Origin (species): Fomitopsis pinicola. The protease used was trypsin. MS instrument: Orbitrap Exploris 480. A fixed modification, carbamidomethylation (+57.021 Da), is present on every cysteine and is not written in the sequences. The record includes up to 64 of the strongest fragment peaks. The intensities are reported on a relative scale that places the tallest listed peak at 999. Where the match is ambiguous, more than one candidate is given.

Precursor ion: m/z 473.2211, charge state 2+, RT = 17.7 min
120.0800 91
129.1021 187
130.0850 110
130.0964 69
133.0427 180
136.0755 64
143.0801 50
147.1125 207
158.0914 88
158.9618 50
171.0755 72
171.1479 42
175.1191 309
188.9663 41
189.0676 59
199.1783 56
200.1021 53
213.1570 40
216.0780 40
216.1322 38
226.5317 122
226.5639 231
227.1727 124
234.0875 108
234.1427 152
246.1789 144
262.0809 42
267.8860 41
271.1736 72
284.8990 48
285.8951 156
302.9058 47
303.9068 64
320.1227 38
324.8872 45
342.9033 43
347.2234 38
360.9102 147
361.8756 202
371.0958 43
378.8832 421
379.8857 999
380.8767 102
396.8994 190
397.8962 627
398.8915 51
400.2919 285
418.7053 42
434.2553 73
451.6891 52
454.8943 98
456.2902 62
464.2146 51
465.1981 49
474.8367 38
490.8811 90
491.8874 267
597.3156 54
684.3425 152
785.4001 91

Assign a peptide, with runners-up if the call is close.
CTSYSISK (prob. 99%)

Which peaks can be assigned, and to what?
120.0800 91 none
129.1021 187 y1-18
130.0850 110 y1-17
130.0964 69 none
133.0427 180 a1
136.0755 64 immonium Y
143.0801 50 none
147.1125 207 y1
158.0914 88 none
158.9618 50 none
171.0755 72 none
171.1479 42 none
175.1191 309 none
188.9663 41 none
189.0676 59 none
199.1783 56 none
200.1021 53 none
213.1570 40 none
216.0780 40 none
216.1322 38 y2-18
226.5317 122 none
226.5639 231 none
227.1727 124 none
234.0875 108 a2
234.1427 152 y2
246.1789 144 none
262.0809 42 b2
267.8860 41 none
271.1736 72 none
284.8990 48 none
285.8951 156 none
302.9058 47 none
303.9068 64 none
320.1227 38 none
324.8872 45 none
342.9033 43 none
347.2234 38 y3
360.9102 147 none
361.8756 202 none
371.0958 43 none
378.8832 421 none
379.8857 999 none
380.8767 102 none
396.8994 190 none
397.8962 627 none
398.8915 51 none
400.2919 285 none
418.7053 42 none
434.2553 73 y4
451.6891 52 none
454.8943 98 none
456.2902 62 none
464.2146 51 precursor-18^2
465.1981 49 none
474.8367 38 none
490.8811 90 none
491.8874 267 none
597.3156 54 y5
684.3425 152 y6
785.4001 91 y7